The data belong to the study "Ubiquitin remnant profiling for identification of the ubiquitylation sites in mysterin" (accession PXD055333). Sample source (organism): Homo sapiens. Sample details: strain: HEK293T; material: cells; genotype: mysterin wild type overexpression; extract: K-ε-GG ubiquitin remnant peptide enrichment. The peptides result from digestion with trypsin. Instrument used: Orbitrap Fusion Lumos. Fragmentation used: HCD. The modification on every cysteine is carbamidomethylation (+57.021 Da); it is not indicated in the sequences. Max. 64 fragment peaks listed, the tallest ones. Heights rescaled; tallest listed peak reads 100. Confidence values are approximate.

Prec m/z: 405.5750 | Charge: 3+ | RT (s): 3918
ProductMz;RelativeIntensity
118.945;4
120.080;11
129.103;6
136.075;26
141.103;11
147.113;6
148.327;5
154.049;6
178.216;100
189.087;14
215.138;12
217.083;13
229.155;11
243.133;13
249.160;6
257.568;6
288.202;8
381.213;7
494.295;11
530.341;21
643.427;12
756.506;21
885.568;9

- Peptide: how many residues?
  Residue count: 9.

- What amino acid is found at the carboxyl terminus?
  Arginine [R].

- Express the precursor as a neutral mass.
  Subtract 1.00728 from the m/z and multiply the result by 3: 1213.703 Da.

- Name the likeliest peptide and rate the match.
  SELELLK[GG]LR
Confidence in the match: very strong
Other candidates: n/a

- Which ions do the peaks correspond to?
  530.34 is y3 | 756.51 is y5 | 189.09 is a2 | 217.08 is b2 | 643.43 is y4 | 885.57 is y6 | 288.20 is y2

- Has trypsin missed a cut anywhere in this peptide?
  No missed cleavages.

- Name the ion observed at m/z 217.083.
  At m/z 217.083: b2, corresponding to the first 2 residues (SE), charge 1+.

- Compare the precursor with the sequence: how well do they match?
  m/z calculated: 405.5750. Resulting error: +0.1 ppm.